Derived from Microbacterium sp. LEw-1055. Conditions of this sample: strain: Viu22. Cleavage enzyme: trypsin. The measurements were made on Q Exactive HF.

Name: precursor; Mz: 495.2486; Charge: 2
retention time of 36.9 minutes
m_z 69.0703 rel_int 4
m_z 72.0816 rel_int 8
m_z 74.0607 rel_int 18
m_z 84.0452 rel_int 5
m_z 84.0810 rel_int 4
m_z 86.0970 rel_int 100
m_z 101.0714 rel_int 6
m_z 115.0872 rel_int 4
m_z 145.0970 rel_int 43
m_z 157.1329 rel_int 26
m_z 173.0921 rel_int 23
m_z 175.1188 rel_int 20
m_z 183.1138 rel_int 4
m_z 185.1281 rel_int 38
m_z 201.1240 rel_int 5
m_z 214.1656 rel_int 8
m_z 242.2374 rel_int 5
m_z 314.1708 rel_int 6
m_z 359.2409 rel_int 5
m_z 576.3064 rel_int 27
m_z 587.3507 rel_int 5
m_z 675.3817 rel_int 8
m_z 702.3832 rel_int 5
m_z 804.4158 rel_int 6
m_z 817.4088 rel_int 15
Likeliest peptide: TADDVEALR (prob. 99%)
Mods: none; Molecular formula: C40H68N12O17; Precursor error: +0.1 ppm; Explained intensity: 79%; Bond coverage: 5 of 8; Precursor neutral mass: 988.483 Da
Explained peaks: 86.0970 -> Imm-L/I; 145.0970 -> a2; 185.1281 -> internal AL; 157.1329 -> internal AL-CO; 173.0921 -> b2; 175.1188 -> y1; 74.0607 -> a1; 817.4088 -> y7; 72.0816 -> Imm-V; 314.1708 -> internal EAL; 702.3832 -> y6; 359.2409 -> y3; 587.3507 -> y5; 84.0452 -> Imm-E-H2O